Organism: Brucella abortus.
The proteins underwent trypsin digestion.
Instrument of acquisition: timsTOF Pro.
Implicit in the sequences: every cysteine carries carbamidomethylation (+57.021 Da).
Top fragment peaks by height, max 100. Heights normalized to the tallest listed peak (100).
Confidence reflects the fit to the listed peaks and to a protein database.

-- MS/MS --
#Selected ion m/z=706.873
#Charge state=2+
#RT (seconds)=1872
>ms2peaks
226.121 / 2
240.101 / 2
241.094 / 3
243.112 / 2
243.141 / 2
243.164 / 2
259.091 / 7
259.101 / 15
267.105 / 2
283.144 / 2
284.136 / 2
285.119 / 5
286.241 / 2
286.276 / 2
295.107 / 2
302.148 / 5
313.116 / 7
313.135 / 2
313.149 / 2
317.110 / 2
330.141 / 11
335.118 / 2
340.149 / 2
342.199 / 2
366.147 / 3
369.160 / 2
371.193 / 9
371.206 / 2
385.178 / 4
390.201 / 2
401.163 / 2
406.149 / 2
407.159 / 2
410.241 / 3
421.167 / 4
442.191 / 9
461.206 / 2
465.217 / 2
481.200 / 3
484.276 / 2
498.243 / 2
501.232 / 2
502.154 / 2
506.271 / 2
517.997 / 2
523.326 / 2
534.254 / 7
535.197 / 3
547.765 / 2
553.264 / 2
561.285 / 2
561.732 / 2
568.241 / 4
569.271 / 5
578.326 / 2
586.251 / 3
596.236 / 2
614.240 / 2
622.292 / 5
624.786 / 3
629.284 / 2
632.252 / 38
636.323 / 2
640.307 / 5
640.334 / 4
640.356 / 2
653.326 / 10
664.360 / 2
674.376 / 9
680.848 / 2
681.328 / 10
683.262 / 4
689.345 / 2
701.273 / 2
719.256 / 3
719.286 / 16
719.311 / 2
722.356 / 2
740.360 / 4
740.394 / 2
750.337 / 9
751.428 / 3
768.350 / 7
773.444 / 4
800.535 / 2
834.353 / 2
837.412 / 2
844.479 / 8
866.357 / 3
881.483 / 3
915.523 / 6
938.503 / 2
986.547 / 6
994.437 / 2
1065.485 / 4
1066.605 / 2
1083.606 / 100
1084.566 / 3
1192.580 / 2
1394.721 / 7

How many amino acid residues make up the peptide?
It has 15 residues.

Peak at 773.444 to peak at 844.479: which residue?
Measured gap 71.035 versus residue mass 71.037: a match to alanine (A).

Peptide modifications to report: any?
No, there is none to report.

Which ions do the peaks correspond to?
226.121 [int. GAP]; 241.094 [b3-H2O]; 259.101 [b3]; 302.148 [a4]; 313.116 [b4-NH3]; 330.141 [b4]; 410.241 [int. PAAAV]; 481.200 [b6-NH3]; 523.326 [int. PAAAVL]; 561.285 [y5]; 569.271 [b7]; 622.292 [b8-H2O]; 640.307 [b8]; 674.376 [y6]; 722.356 [b9-NH3]; 773.444 [y7]; 844.479 [y8]; 915.523 [y9]; 986.547 [y10]; 1083.606 [y11]; 1192.580 [b13-NH3]

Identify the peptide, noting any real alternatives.
SNGAPAAAVLEVEGK, confident, 98%

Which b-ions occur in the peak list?
b3, b4, b7 and b8.

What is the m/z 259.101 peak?
What appears at m/z 259.101 is b3, namely the first 3 residues (SNG), charge 1+.

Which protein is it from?
C-type lysozyme inhibitor domain-containing protein (BruAb1_0102, Q57FR6), residues 162 to 176.